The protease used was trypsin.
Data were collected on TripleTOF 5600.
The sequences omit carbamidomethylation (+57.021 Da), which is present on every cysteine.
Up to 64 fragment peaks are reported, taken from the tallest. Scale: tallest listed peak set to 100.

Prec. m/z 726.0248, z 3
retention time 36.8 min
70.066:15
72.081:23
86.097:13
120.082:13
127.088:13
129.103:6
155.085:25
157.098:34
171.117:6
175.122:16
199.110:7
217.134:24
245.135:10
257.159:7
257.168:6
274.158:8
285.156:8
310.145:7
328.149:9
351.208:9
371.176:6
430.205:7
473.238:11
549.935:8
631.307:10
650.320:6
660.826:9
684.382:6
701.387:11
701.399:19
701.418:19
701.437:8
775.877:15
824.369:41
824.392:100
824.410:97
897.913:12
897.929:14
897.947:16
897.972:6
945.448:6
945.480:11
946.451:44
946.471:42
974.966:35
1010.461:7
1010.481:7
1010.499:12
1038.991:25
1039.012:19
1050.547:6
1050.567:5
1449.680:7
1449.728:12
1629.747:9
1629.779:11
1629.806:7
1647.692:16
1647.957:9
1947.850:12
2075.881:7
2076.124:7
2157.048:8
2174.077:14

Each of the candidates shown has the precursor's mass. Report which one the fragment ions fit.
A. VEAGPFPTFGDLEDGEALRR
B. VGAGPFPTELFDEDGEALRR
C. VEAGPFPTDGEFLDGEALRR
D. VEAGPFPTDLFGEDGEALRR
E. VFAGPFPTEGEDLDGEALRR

B, which is VGAGPFPTELFDEDGEALRR. Matched b and y ion counts: 7 for A, 16 for B, 4 for C, 6 for D and 5 for E.

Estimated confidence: 0.99
Fragment assignments: imm. P = 70.07; imm. V = 72.08; imm. L/I = 86.10; imm. F = 120.08; a(2) = 129.10; b(2) = 157.10; y(1) = 175.12; PT internal = 199.11; b(4) = 285.16; PTE internal = 328.15; y(6)(2+) = 351.21; y(8)(2+) = 473.24; y(17)(3+) = 650.32; y(11)(2+) = 660.83; y(6)-NH3 = 684.38; y(6) = 701.40; y(13)(2+) = 775.88; y(14)(2+) = 824.41; y(15)(2+) = 897.93; y(8) = 945.48; y(16)(2+) = 946.47; y(17)(2+) = 974.97; y(18)(2+) = 1010.50; y(19)(2+) = 1039.01; y(12) = 1449.68; y(14)-H2O = 1629.78